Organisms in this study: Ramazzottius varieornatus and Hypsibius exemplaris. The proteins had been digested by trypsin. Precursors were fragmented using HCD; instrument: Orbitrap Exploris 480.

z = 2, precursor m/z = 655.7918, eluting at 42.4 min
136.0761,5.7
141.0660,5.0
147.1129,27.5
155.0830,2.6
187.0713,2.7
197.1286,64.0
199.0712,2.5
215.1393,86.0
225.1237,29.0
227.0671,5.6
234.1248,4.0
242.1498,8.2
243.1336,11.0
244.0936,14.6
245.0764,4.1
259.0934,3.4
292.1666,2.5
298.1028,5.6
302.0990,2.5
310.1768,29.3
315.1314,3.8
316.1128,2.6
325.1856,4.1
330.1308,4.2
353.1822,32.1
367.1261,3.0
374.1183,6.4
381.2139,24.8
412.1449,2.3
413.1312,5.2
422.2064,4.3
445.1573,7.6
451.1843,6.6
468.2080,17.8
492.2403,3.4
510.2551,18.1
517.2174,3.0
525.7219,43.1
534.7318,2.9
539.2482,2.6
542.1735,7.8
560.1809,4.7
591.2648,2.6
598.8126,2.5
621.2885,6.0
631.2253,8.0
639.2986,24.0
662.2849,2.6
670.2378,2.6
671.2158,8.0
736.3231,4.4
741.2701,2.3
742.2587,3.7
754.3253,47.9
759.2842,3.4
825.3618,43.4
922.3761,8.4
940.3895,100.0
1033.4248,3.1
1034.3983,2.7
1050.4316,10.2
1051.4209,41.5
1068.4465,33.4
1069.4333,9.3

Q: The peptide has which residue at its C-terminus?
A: Lysine, symbol K.

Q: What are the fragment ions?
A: [(136.0761, "immonium Y"), (147.1129, "y1"), (187.0713, "int. DA"), (215.1393, "a2"), (225.1237, "b2-18"), (227.0671, "int. DE-18"), (242.1498, "int. LQ"), (243.1336, "b2"), (244.0936, "int. QD"), (245.0764, "int. DE"), (259.0934, "int. EE"), (292.1666, "y2-18"), (298.1028, "int. ADE-18"), (302.0990, "int. DAD"), (310.1768, "y2"), (315.1314, "int. QDA"), (316.1128, "int. ADE"), (330.1308, "int. EEA"), (353.1822, "b3-18"), (374.1183, "int. DEE"), (381.2139, "y3"), (445.1573, "int. ADEE"), (468.2080, "b4-18"), (492.2403, "y4-18"), (510.2551, "y4"), (525.7219, "y9-18(2+)"), (534.7318, "y9(2+)"), (539.2482, "b5-18"), (591.2648, "y10(2+)"), (621.2885, "y5-18"), (639.2986, "y5"), (754.3253, "y6"), (825.3618, "y7"), (922.3761, "y8-18"), (940.3895, "y8"), (1050.4316, "y9-18"), (1051.4209, "y9-17"), (1068.4465, "y9")]

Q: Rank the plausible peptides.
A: ELQDADEEAYK
Est. probability: 99%
Also possible: -

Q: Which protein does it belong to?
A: Large ribosomal subunit protein uL18 (RvY_14502, A0A1D1VZZ3, Ramazzottius varieornatus), residues 229 to 239.

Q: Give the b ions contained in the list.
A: b2.

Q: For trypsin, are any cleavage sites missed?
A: None.